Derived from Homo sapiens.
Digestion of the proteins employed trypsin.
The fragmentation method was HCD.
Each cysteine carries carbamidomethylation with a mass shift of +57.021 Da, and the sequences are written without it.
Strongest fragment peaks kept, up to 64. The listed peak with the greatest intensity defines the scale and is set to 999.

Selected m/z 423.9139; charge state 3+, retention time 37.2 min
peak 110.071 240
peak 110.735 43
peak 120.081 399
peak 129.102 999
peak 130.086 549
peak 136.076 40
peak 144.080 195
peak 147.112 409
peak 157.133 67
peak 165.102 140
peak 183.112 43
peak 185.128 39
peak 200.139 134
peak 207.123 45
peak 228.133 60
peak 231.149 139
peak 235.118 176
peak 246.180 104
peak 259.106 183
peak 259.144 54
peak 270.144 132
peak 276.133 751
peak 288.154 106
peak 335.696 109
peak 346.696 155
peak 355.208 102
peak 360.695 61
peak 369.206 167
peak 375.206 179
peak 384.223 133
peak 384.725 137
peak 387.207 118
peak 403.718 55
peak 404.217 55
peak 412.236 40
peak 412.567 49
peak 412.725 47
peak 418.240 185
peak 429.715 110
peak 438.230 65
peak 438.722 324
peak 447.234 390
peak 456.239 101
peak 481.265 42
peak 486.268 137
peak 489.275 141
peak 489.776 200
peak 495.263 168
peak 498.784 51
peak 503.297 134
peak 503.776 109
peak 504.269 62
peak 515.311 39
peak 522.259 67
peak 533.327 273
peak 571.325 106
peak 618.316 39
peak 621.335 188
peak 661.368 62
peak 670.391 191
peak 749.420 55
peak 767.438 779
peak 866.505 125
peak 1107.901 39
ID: KFQVPHSSLVK
Match confidence: 99%
Also possible: none
Calculated monoisotopic mass: 1268.7241 Da | Error: -3.3 ppm | Intensity explained: 74% | From protein: Protein SSUH2 homolog (SSUH2, Q9Y2M2) | Measured neutral mass: 1268.720 Da | Residues the ladder does not order: F2-Q3
Fragment assignments: 110.071 -> imm(H), 120.081 -> imm(F), 129.102 -> y1-H2O, 130.086 -> y1-NH3, 147.112 -> y1, 200.139 -> QV-CO internal, 207.123 -> PH-CO internal, 228.133 -> QV internal, 235.118 -> PH internal, 246.180 -> y2, 259.144 -> b2-NH3, 270.144 -> SSL-H2O internal, 276.133 -> FQ internal, 288.154 -> SSL internal, 335.696 -> y6++, 360.695 -> b6-NH3++, 369.206 -> b6++, 384.223 -> y7++, 387.207 -> b3-NH3, 403.718 -> b7-H2O++, 404.217 -> b7-H2O++ 13C, 412.725 -> b7++, 418.240 -> precursor-NH3+++, 447.234 -> b8-H2O++, 456.239 -> b8++, 486.268 -> b4-NH3, 489.275 -> y9-NH3++, 503.297 -> b4, 503.776 -> b9-H2O++, 504.269 -> b9-NH3++, 515.311 -> y5-H2O, 533.327 -> y5, 571.325 -> y10++, 621.335 -> PHSSLV internal, 670.391 -> y6, 749.420 -> y7-H2O, 767.438 -> y7, 866.505 -> y8